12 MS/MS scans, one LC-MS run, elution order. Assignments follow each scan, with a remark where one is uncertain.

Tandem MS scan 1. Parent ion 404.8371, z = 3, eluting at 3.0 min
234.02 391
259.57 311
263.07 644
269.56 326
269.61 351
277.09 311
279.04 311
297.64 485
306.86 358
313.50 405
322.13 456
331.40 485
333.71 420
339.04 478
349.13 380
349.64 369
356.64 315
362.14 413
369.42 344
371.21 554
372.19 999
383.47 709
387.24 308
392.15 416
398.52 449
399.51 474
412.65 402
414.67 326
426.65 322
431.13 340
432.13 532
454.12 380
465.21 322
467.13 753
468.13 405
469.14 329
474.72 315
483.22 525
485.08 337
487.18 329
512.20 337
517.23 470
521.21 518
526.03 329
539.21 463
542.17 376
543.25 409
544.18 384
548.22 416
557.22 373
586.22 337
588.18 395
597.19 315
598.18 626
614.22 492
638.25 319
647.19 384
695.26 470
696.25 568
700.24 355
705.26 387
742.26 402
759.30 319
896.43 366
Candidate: unknown

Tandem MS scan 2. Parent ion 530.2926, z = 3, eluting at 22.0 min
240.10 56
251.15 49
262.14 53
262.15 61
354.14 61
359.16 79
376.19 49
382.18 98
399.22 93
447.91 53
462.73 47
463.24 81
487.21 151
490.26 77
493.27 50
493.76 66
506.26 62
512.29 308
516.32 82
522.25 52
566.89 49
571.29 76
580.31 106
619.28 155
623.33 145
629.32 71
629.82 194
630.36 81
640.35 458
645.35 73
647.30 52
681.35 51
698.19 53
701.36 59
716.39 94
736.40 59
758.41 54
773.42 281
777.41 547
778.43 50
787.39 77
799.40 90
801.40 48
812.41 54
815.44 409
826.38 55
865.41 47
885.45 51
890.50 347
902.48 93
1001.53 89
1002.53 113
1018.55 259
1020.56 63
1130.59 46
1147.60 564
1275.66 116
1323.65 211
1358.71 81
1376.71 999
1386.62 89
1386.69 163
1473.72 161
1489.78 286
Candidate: no confident match

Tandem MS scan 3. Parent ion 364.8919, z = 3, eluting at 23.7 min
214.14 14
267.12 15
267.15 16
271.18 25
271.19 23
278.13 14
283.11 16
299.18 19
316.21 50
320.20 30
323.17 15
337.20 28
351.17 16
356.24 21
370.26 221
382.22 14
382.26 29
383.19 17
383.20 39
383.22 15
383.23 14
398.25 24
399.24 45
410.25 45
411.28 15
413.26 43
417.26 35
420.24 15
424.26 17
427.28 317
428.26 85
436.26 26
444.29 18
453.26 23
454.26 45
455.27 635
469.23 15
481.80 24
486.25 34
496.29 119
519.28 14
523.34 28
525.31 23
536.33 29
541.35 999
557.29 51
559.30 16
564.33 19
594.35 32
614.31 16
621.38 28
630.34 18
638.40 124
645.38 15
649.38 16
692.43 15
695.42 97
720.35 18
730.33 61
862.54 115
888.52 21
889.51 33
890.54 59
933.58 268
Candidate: no confident match

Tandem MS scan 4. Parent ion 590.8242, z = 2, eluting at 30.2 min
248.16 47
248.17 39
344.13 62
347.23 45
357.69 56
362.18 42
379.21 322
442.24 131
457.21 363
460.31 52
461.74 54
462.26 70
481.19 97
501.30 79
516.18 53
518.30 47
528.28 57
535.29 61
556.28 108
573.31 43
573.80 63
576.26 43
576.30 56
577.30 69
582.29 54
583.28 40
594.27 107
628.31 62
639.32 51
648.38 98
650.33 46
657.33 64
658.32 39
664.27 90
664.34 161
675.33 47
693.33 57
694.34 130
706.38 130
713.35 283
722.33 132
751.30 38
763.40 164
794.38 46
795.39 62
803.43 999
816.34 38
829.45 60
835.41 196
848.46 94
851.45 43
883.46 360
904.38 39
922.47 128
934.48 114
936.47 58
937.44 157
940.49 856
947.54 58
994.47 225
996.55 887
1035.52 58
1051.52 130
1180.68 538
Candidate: no reliable match

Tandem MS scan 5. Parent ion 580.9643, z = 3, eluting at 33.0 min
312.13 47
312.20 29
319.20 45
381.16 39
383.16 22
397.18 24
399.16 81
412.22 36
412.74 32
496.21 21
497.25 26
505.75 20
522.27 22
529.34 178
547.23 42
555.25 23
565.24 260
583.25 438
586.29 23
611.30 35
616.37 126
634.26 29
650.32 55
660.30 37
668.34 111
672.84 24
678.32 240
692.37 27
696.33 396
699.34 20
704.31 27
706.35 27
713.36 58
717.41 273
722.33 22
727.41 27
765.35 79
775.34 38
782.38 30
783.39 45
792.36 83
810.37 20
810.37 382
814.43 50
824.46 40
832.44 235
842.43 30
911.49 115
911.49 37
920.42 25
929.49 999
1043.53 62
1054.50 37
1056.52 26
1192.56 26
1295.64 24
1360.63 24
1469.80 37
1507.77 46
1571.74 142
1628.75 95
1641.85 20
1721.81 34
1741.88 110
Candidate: no confident match
Several fragments fit a peptide of similar m/z: SHSSPSLNPDTSPITAK [z=3] - b4+ (399.16), b5+ (496.21), y5+ (529.34), b6+ (583.25), y6+ (616.37), b7+ (696.33), y7+ (717.41), b8+ (810.37), y8+ (832.44), y9+ (929.49), y10+ (1043.53)

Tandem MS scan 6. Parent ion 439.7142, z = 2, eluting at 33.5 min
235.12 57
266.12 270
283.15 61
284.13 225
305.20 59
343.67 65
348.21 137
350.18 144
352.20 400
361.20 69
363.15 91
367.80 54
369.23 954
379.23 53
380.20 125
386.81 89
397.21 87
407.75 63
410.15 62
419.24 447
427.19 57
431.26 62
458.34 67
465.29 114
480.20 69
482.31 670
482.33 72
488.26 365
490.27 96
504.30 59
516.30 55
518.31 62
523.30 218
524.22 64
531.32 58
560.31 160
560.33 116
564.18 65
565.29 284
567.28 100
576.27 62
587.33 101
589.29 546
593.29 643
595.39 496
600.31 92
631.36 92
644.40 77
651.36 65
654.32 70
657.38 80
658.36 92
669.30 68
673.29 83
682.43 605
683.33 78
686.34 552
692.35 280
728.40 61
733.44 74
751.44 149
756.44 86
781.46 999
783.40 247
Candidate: no confident match

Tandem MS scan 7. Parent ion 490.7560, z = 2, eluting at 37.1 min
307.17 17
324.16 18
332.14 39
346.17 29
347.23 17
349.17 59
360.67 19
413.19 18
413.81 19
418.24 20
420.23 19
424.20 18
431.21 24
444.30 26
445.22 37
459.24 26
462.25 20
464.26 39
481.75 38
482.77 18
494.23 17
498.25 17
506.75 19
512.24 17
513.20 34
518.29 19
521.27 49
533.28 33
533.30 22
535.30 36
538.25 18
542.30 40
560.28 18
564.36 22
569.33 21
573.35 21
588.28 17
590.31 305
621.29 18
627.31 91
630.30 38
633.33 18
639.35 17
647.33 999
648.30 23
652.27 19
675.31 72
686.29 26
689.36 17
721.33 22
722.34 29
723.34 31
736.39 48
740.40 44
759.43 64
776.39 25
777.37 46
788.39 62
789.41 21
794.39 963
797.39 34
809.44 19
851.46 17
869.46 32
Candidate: SVFGGAIC[Propionamide]R (prob. 98%)
Molecular formula: C42H69N13O12S
Ions assigned: y6++ (324.16), y2-NH3+ (332.14), y2+ (349.17), y3-NH3+ (445.22), y3+ (462.25), prec-H2O++ (481.75), y4+ (533.28), y5+ (590.31), y6-NH3+ (630.30), y6+ (647.33), y7-NH3+ (777.37), b8-H2O+ (788.39), y7+ (794.39)

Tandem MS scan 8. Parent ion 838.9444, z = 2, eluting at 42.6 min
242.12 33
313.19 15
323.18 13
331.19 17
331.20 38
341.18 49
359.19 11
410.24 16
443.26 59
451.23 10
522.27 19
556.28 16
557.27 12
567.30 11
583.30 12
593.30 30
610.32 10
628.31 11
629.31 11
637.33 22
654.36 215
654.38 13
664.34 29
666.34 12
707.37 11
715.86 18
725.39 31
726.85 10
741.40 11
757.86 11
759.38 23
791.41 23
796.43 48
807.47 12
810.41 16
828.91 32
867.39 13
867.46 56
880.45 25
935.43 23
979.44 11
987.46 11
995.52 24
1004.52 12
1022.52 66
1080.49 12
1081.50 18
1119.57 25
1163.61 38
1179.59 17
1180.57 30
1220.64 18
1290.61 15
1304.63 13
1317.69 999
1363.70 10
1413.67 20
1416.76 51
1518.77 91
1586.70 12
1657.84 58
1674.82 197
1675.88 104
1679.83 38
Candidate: unknown

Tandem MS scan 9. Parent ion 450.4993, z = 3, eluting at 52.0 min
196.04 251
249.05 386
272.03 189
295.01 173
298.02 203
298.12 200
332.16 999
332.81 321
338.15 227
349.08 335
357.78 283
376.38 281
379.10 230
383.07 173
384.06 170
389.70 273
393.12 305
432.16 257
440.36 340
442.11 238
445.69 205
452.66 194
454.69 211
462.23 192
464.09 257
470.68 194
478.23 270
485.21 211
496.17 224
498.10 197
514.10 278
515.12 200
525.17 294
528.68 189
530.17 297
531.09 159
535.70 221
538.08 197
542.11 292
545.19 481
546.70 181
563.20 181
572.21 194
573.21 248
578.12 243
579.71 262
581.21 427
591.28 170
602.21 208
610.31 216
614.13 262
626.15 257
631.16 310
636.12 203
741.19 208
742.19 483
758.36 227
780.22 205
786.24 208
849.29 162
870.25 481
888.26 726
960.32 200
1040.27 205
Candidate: unknown

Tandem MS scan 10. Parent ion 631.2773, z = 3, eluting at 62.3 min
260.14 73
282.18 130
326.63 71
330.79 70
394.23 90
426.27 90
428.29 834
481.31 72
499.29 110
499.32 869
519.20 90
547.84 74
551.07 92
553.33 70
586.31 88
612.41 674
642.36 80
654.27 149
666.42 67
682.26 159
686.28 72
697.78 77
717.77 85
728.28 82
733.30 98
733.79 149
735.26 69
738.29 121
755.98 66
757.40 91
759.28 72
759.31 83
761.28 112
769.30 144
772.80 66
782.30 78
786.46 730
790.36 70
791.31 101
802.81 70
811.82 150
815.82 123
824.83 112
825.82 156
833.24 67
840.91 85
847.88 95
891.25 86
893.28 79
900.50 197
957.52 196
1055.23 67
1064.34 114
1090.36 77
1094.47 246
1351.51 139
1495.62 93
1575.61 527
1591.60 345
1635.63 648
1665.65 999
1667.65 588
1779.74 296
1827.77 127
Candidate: unassigned

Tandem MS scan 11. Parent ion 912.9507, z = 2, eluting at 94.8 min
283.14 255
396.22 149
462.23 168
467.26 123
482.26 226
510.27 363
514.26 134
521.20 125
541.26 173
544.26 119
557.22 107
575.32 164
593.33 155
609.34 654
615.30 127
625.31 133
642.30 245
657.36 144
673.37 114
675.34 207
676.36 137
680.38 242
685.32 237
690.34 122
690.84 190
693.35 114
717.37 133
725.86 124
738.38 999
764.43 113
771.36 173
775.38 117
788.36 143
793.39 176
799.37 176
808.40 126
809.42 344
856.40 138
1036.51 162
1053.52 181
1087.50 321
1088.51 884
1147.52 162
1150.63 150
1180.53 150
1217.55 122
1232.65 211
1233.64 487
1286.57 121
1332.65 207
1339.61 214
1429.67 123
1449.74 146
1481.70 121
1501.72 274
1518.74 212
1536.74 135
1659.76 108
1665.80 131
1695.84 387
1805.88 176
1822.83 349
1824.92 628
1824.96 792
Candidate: not identified

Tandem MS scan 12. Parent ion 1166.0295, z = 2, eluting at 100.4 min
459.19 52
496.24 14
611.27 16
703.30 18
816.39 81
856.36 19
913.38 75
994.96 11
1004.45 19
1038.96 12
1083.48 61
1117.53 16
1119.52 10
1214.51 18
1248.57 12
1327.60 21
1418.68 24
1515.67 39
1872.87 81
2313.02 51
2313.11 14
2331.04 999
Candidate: AGQSDPFLGMIMGLGGGMDFDSK (prob. 90%)
Molecular formula: C100H155N25O33S3
Ions assigned: b5+ (459.19), y4+ (496.24), y5+ (611.27), b7+ (703.30), b8+ (816.39), y8+ (856.36), y9+ (913.38), b10+ (1004.45), y11+ (1083.48), b11+ (1117.53), y12+ (1214.51), b12+ (1248.57), y13+ (1327.60), b14+ (1418.68), y15+ (1515.67), y18+ (1872.87), prec+ (2331.04)

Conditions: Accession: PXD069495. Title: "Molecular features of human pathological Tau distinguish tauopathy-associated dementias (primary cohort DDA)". Sample species: Homo sapiens. Recorded for this sample: material: cerebral cortex; clinical group: chronic traumatic encephalopathy; extract: sarkosyl-insoluble fraction. Enzyme: trypsin. Instrument | timsTOF Pro.